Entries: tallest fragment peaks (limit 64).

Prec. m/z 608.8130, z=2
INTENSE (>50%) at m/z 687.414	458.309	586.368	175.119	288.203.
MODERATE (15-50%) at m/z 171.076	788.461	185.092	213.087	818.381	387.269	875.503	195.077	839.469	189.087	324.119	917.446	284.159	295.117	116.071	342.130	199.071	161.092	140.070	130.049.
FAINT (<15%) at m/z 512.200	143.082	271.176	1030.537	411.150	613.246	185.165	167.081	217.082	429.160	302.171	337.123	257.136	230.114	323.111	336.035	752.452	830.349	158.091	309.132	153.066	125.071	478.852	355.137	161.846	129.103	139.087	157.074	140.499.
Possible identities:
1. (pyro)-QTESTTQAVIR	high
Formula: C50H85N15O20
Error: +1.6 ppm
Share of listed intensity explained: 71%
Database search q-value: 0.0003
Protein match: Phycobiliprotein ApcE (apcE, P28035)
Location: 540-550
Precursor neutral mass: 1215.611 Da
Order not fixed by the main ion series: Q1-T2
Fragment annotation:
| m/z | ion |
|---|---|
| 687.414 | y6 |
| 458.309 | y4 |
| 586.368 | y5 |
| 175.119 | y1 |
| 288.203 | y2 |
| 171.076 | ST-H2O internal |
| 788.461 | y7 |
| 185.092 | a2 |
| 213.087 | b2 |
| 387.269 | y3 |
| 195.077 | b2-H2O |
| 189.087 | ST internal |
| 324.119 | b3-H2O |
| 342.130 | b3 |
| 199.071 | ES-H2O internal |
| 161.092 | ST-CO internal |
| 512.200 | b5-H2O |
| 271.176 | y2-NH3 |
| 411.150 | b4-H2O |
| 613.246 | b6-H2O |
| 217.082 | ES internal |
| 429.160 | b4 |
| 230.114 | TQ internal |
| 830.349 | b8 |
| 158.091 | y1-NH3 |

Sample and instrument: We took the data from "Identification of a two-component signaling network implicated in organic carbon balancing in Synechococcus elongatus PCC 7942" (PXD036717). Source organism: Synechococcus elongatus PCC 7942 = FACHB-805. The sample: strain: PCC 7942; material: cells; genotype: sucrose export strain (CscB-SPS); extract: streptavidin-enriched biotinylated proteins; comparison: RpaA-APEX2 bait versus parent strain without fusion. Proteins were subjected to digestion with trypsin. Instrument used: Q Exactive. Fragment m/z values are singly charged equivalents where a charge could be assigned, and as recorded otherwise.